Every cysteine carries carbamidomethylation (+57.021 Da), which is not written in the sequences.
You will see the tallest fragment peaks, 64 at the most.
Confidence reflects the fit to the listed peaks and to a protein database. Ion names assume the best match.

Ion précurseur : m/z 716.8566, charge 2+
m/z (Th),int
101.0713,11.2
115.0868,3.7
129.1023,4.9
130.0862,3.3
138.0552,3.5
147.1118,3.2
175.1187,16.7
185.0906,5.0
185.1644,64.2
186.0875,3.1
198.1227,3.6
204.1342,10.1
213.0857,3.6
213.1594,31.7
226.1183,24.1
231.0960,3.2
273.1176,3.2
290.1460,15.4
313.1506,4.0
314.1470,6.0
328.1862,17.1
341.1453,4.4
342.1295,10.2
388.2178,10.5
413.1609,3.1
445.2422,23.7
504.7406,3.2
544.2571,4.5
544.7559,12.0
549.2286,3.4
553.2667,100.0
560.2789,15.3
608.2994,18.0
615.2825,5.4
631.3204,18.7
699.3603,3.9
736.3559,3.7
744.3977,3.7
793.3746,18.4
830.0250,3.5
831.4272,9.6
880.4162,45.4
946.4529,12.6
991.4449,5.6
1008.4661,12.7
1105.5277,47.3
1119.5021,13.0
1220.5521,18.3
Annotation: 147.1118: y1; 204.1342: y2; 388.2178: y4; 445.2422: y5; 608.2994: y6; 736.3559: y7; 793.3746: y8; 880.4162: y9; 1008.4661: y10; 504.7406: y10^2; 1105.5277: y11; 553.2667: y11^2; 1220.5521: y12; 213.1594: b2; 328.1862: b3; 129.1023: y1-H2O; 130.0862: y1-NH3; 991.4449: y10-NH3; 544.2571: y11-H2O^2; 544.7559: y11-NH3^2; 185.1644: a2; 185.0906: int PS; 186.0875: int GQ; 198.1227: int PQ-CO; 213.0857: int DP; 226.1183: int PQ; 273.1176: int QSG; 313.1506: int PQS; 341.1453: int DPQ; 101.0713: imm Q
Putative IDs:
  VLDPQSGQYGPSGK (confidence 99%)
PTMs: none | Calculated monoisotopic mass: 1431.6994 Da | Precursor mass error: -0.5 ppm | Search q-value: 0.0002

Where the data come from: The protease used was trypsin. Instrument: Q Exactive HF (fragmentation by HCD).